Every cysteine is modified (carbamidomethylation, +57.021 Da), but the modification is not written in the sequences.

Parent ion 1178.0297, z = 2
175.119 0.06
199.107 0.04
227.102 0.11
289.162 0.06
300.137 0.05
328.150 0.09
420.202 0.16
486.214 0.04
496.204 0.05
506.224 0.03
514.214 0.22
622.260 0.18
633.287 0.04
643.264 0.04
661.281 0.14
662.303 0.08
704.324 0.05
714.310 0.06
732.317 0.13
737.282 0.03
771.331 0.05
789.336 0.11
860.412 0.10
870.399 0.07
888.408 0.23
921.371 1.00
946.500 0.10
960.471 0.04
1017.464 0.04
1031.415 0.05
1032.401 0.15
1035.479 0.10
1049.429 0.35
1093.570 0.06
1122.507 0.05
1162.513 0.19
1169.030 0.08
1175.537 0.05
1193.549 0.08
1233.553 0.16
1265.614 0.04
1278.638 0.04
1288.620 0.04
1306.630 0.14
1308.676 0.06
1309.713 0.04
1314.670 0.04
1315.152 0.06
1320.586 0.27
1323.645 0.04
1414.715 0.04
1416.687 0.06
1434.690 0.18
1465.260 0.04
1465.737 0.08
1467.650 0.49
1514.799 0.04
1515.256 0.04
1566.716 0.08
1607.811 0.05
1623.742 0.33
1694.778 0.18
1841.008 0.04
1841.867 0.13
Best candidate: PETGEFAGVFSAIQPSDSDMGGR
Match probability: 0.99
Could also be: nothing close
Modifications: none
Theoretical neutral mass: 2354.0485 Da
Error: -1.5 ppm
Explained intensity: 84%
Cleavages seen: 17 of 22
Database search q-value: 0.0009
Peak identities:
y9	921.37
y14	1467.65
y10	1049.43
y16	1623.74
y13	1320.59
b9	888.41
b5	514.21
y11	1162.51
y17	1694.78
b14	1434.69
y6	622.26
y12	1233.55
y4	420.20
y10-NH3	1032.40
b6	661.28
b13	1306.63
b7	732.32
b8	789.34
b2	227.10
b10	1035.48
a9	860.41
b3	328.15
precursor-H2O 2+	1169.03
y15	1566.72
b12	1193.55
b9-H2O	870.40
y1	175.12
b14-H2O	1416.69
y3	289.16
b7-H2O	714.31
b11	1122.51
a7	704.32
y10-H2O	1031.42
b12-H2O	1175.54
b5-H2O	496.20
b8-H2O	771.33
a2	199.11
a6	633.29
b10-H2O	1017.46
b13-H2O	1288.62
a13	1278.64
y7	737.28

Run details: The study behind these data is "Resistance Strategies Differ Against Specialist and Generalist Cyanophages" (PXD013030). Sample details: organism: Synechococcus; treatment: cyanophage infection. Digestion: trypsin. Measured on Q Exactive (HCD).